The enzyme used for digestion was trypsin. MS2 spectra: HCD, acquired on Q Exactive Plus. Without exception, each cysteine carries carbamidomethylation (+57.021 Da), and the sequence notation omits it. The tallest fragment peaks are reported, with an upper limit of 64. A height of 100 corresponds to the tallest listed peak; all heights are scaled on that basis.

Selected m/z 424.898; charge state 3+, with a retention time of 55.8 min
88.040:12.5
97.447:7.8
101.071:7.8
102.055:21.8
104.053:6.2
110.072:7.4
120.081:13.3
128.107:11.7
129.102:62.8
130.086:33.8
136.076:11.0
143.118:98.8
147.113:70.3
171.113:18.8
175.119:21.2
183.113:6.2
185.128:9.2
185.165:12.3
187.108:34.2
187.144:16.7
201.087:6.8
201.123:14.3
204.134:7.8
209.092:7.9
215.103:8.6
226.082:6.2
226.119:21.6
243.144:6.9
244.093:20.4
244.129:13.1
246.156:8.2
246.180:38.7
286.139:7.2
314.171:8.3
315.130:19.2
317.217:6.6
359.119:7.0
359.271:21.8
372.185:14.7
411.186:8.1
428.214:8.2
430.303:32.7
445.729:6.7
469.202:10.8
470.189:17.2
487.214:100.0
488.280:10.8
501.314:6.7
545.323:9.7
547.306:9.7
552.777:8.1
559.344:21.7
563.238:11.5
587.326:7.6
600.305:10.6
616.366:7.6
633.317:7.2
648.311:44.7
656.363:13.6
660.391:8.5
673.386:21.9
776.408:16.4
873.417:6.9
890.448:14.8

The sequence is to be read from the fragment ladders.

The uncharged mass of the precursor at m/z 424.898 (3+) is 1271.672 Da.

y series, reading in from the C-terminus, initial value water plus a proton (19.018):
y1 147.113: +128.095 = K
y2 246.180: +99.067 = V
y3 359.271: +113.091 = L/I
y4 430.303: +71.032 = A
y5 559.344: +129.041 = E
y6 673.386: +114.042 = N
Delta (MH+ - last y): 599.29 = an unassigned stretch

b series, N-terminal residue first, counted from a proton (1.007):
b2 244.129: +243.122 = possibly D + K, or R + S (order not shown)
b3 372.185: +128.056 = Q
b4 487.214: +115.029 = D
b5 600.305: +113.091 = L/I

So far the sequence reads [243.122 Da]QDLNEALVK, with masses in place of the unread parts. Read L as L or I.

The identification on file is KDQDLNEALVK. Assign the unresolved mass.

Gap 243.122 -> KD (243.122)
Total: 1271.672 Da calculated, 1271.672 Da from the precursor.

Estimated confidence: 0.99
Ions assigned: y1 at 147.113; y2 at 246.180; y3 at 359.271; y4 at 430.303; y5 at 559.344; y6 at 673.386; b2 at 244.129; b3 at 372.185; b4 at 487.214; b5 at 600.305; y1-H2O at 129.102; y1-NH3 at 130.086; y6-NH3 at 656.363; b2-H2O at 226.119; b4-H2O at 469.202; b4-NH3 at 470.189; int(EAL) at 314.171; int(NEA) at 315.130; int(DQD) at 359.119; int(LNEA) at 428.214; imm. D at 88.040; imm. Q at 101.071; imm. E at 102.055